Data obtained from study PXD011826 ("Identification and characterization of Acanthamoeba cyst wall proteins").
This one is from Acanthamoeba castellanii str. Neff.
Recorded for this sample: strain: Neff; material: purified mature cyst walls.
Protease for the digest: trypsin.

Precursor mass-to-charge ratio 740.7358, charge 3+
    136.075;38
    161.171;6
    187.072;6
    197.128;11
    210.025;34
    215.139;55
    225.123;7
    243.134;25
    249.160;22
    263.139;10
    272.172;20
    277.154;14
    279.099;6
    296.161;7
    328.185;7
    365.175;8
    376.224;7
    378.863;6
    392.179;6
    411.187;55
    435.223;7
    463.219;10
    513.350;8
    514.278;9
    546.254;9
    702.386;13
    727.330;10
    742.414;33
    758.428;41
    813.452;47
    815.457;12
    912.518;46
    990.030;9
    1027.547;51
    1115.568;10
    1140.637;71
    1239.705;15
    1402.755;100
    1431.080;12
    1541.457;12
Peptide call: ELADYIIYVIDVAGGDKIPR
Reliability: 0.99
Formula: C102H162N24O31
Theoretical neutral mass: 2219.1838 Da
Matched intensity: 81%
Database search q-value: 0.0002
Source protein: Urease accessory protein UreG, putative (ACA1_220770, L8GT55)
Location: 133-152
Explained peaks: 272.172: y2 | 513.350: y4 | 742.414: y7 | 813.452: y8 | 912.518: y9 | 1027.547: y10 | 514.278: y10++ | 1140.637: y11 | 1239.705: y12 | 1402.755: y13 | 758.428: y14++ | 243.134: b2 | 225.123: b2-H2O | 296.161: b3-H2O | 411.187: b4-H2O | 215.139: a2 | 187.072: int AD | 249.160: int YI-CO | 263.139: int YV | 277.154: int YI | 328.185: int VID | 376.224: int IYV | 392.179: int DYI | 463.219: int LADY | 136.075: imm(Y)